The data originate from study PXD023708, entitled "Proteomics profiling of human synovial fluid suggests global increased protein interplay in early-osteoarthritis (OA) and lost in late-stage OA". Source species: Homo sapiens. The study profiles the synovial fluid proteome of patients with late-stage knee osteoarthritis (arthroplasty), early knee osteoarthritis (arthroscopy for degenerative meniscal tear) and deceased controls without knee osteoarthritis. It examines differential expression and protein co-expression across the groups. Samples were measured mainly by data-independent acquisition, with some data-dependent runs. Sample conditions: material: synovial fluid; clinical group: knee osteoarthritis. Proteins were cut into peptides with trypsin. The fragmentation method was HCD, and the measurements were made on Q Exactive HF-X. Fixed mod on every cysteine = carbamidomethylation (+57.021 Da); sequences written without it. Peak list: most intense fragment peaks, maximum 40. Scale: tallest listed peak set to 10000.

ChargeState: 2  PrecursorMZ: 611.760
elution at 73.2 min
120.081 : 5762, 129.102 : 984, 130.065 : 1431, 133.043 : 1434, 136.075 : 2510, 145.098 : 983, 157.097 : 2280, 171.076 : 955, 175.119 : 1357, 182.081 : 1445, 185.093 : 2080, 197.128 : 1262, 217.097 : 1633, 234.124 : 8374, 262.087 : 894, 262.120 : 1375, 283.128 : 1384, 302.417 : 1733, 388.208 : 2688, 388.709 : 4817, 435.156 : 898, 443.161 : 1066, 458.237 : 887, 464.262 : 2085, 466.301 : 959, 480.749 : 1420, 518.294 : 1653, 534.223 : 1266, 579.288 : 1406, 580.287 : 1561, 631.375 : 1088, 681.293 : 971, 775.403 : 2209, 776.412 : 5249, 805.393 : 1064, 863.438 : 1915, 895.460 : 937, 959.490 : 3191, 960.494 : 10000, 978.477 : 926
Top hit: TAM(ox)DVFVCTY [95%]
Explained intensity: 21%; Backbone bonds with an ion: 6 of 9; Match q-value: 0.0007; Source protein: Vitamin D-binding protein (GC, P02774); Protein positions: 304-313; Neutral mass: 1221.505 Da; Residues the ladder does not order: T1-D4
Peaks accounted for: 120.081 Imm-F | 133.043 Imm-C(cam) | 136.075 Imm-Y | 145.098 a2 | 182.081 y1 | 283.128 y2 | 435.156 b4 | 443.161 y3 | 534.223 b5 | 681.293 b6